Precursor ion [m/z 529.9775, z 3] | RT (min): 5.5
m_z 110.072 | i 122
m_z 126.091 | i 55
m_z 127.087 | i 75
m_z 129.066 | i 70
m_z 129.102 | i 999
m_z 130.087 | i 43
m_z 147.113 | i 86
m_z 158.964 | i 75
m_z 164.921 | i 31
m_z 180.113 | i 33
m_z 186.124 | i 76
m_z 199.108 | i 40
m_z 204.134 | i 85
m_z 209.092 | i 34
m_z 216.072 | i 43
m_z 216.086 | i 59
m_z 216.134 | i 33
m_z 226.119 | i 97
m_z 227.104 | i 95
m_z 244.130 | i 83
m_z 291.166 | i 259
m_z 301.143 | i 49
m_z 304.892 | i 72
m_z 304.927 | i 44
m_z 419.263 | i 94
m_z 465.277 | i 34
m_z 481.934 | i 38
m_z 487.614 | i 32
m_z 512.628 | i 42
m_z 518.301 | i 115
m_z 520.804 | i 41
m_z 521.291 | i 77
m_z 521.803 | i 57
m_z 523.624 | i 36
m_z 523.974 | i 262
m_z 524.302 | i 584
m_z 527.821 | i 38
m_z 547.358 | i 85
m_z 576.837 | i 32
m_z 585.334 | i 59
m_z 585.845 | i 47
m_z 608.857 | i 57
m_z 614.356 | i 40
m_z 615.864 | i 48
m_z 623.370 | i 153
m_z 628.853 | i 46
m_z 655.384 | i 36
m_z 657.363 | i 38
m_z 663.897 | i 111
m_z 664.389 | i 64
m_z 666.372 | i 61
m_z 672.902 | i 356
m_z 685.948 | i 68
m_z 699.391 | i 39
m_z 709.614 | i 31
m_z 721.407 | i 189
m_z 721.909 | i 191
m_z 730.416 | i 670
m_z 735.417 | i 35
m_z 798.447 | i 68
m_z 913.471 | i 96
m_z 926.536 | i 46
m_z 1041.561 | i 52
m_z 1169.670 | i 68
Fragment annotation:
147.113,y1 +K
204.134,y2 +G
291.166,y3 +S
419.263,y4 +K
547.358,y5 +K
623.370,y11^2
672.902,y12^2 +V
730.416,y13^2 +D
244.130,b2 +KD
926.536,b8
1041.561,b9 +D
521.291,b9^2
1169.670,b10 +K
585.334,b10^2
721.407,b13^2 +KSG
129.102,y1-H2O
130.087,y1-NH3
186.124,y2-H2O
521.803,y9-H2O^2
585.845,y10-H2O^2
614.356,y11-H2O^2
663.897,y12-H2O^2
664.389,y12-NH3^2
721.909,y13-NH3^2
226.119,b2-H2O
227.104,b2-NH3
216.134,a2
523.974,precursor-H2O^3
524.302,precursor-NH3^3
First choice: KDVGKRIEDKKSGK (99%)
Modifications: none
Elemental formula: C67H122N22O22
Theoretical neutral mass: 1586.9104 Da
Backbone bonds with an ion: 9 of 13
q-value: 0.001
From protein: Uncharacterized protein (HERILL_LOCUS9366, A0A7R8UTZ1)
Position in protein: 19-32
Precursor neutral mass: 1586.911 Da

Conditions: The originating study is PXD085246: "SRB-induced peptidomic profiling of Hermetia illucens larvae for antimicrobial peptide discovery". Sample from Hermetia illucens. Experimental condition: material: whole larvae; time: fifth-instar larvae, 24 h after challenge; treatment: untreated control; extract: 8 M urea lysate, ultrafiltration filtrate (peptides). Digestion: none; peptides measured without protease treatment. Spectra were acquired by HCD fragmentation; the instrument was Q Exactive HF-X.